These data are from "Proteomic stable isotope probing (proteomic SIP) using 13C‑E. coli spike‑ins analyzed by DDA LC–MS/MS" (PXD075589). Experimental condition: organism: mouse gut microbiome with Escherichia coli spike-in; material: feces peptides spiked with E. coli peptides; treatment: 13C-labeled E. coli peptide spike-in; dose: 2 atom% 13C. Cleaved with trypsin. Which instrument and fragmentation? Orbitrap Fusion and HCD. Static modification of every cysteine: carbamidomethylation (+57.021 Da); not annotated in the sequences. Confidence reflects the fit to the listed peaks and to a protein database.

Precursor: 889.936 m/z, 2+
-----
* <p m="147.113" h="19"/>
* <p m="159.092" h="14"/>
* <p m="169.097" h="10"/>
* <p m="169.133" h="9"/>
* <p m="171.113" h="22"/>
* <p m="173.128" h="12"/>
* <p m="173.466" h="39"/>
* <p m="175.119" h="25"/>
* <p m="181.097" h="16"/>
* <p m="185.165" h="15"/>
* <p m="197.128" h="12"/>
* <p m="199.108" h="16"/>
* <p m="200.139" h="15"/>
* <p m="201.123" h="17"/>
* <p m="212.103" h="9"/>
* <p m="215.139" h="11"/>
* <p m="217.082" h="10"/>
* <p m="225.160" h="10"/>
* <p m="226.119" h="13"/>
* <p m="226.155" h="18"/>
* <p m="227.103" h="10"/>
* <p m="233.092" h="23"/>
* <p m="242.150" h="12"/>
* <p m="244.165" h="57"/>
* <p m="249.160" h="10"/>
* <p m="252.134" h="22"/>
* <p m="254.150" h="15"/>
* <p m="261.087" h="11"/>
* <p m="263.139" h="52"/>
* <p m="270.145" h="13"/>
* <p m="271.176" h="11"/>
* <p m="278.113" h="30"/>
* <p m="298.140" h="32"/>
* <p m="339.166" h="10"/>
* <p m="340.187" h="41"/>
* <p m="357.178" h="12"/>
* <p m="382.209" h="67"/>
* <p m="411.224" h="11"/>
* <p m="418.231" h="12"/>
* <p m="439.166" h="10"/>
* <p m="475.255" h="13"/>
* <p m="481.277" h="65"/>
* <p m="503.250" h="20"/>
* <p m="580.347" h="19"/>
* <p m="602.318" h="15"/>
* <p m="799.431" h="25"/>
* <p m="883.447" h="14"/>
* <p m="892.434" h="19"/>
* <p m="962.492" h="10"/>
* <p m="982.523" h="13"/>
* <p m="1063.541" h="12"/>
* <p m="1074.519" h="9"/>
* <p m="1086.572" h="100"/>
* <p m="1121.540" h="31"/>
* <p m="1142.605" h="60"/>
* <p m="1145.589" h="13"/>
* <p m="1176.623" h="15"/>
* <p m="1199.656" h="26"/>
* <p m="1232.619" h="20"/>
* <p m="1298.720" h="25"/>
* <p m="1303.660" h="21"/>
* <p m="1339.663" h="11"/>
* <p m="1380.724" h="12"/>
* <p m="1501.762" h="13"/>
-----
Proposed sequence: YNPTASYVTYFEVPK, probability 0.99
Modified residues: none
Intensity explained: 18%
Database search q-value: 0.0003
Order not fixed by the main ion series: Y1-N2, P3-T4, T9-V13
Peak annotations:
-----
* <p m="147.113" h="19"/> "y1"
* <p m="159.092" h="14"/> "unknown"
* <p m="169.097" h="10"/> "unknown"
* <p m="169.133" h="9"/> "unknown"
* <p m="171.113" h="22"/> "unknown"
* <p m="173.128" h="12"/> "unknown"
* <p m="173.466" h="39"/> "unknown"
* <p m="175.119" h="25"/> "unknown"
* <p m="181.097" h="16"/> "unknown"
* <p m="185.165" h="15"/> "unknown"
* <p m="197.128" h="12"/> "unknown"
* <p m="199.108" h="16"/> "unknown"
* <p m="200.139" h="15"/> "unknown"
* <p m="201.123" h="17"/> "unknown"
* <p m="212.103" h="9"/> "unknown"
* <p m="215.139" h="11"/> "unknown"
* <p m="217.082" h="10"/> "unknown"
* <p m="225.160" h="10"/> "unknown"
* <p m="226.119" h="13"/> "unknown"
* <p m="226.155" h="18"/> "y2-H2O"
* <p m="227.103" h="10"/> "unknown"
* <p m="233.092" h="23"/> "unknown"
* <p m="242.150" h="12"/> "unknown"
* <p m="244.165" h="57"/> "y2"
* <p m="249.160" h="10"/> "unknown"
* <p m="252.134" h="22"/> "unknown"
* <p m="254.150" h="15"/> "unknown"
* <p m="261.087" h="11"/> "b2-NH3"
* <p m="263.139" h="52"/> "unknown"
* <p m="270.145" h="13"/> "unknown"
* <p m="271.176" h="11"/> "unknown"
* <p m="278.113" h="30"/> "b2"
* <p m="298.140" h="32"/> "unknown"
* <p m="339.166" h="10"/> "unknown"
* <p m="340.187" h="41"/> "unknown"
* <p m="357.178" h="12"/> "unknown"
* <p m="382.209" h="67"/> "unknown"
* <p m="411.224" h="11"/> "unknown"
* <p m="418.231" h="12"/> "unknown"
* <p m="439.166" h="10"/> "unknown"
* <p m="475.255" h="13"/> "unknown"
* <p m="481.277" h="65"/> "unknown"
* <p m="503.250" h="20"/> "unknown"
* <p m="580.347" h="19"/> "unknown"
* <p m="602.318" h="15"/> "y5-NH3"
* <p m="799.431" h="25"/> "unknown"
* <p m="883.447" h="14"/> "y7"
* <p m="892.434" h="19"/> "unknown"
* <p m="962.492" h="10"/> "unknown"
* <p m="982.523" h="13"/> "y8"
* <p m="1063.541" h="12"/> "unknown"
* <p m="1074.519" h="9"/> "unknown"
* <p m="1086.572" h="100"/> "unknown"
* <p m="1121.540" h="31"/> "unknown"
* <p m="1142.605" h="60"/> "unknown"
* <p m="1145.589" h="13"/> "y9"
* <p m="1176.623" h="15"/> "unknown"
* <p m="1199.656" h="26"/> "unknown"
* <p m="1232.619" h="20"/> "y10"
* <p m="1298.720" h="25"/> "unknown"
* <p m="1303.660" h="21"/> "y11"
* <p m="1339.663" h="11"/> "unknown"
* <p m="1380.724" h="12"/> "unknown"
* <p m="1501.762" h="13"/> "y13"
-----